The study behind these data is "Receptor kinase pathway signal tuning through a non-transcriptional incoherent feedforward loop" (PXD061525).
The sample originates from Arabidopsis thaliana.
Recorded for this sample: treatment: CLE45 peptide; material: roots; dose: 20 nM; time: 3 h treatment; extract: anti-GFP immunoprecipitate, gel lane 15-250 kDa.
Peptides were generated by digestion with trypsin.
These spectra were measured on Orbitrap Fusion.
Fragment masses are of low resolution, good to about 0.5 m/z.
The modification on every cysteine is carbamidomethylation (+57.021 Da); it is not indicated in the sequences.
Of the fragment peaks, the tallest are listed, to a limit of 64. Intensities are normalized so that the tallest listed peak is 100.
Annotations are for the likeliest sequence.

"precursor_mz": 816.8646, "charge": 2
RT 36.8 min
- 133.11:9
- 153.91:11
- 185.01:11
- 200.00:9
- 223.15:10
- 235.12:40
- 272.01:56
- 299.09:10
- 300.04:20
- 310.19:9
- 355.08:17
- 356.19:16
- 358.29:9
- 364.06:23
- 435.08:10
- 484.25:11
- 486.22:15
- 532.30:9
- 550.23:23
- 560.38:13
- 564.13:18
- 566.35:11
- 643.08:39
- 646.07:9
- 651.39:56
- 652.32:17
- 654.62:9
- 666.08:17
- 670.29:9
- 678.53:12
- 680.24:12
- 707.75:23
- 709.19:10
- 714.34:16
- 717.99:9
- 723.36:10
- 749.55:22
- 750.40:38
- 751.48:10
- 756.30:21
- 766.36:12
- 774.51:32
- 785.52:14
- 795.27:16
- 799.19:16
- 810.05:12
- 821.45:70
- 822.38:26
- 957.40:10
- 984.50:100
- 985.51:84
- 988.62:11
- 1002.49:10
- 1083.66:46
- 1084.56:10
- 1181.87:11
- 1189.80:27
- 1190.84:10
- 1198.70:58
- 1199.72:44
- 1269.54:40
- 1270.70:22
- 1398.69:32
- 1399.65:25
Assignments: y2 at 272.01, y4 at 564.13, y5 at 651.39, y6 at 750.40, y7 at 821.45, y8 at 984.50, y9 at 1083.66, y10 at 1198.70, y11 at 1269.54, y12 at 1398.69, b2 at 235.12, b3 at 364.06, b4 at 435.08, b5 at 550.23, b5-H2O at 532.30, y5 iso1 at 652.32, y6 iso1 at 751.48, y7 iso1 at 822.38, y9 iso1 at 1084.56, y10 iso1 at 1199.72, y11 iso1 at 1270.70, y12 iso1 at 1399.65
Rank 1: SM(+15.99)EADVYAVSYEPR
Confidence in the match: secure
Modifications: oxidation on M2 | Formula: C70H105N17O26S | Calculated mass: 1631.7137 Da | Error: +0.6 ppm | Share of listed intensity explained: 54% | Bonds covered: 10 of 13 | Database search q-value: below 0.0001 | Order not shown by the fragments: S1-M2, Y11-E12, P13-R14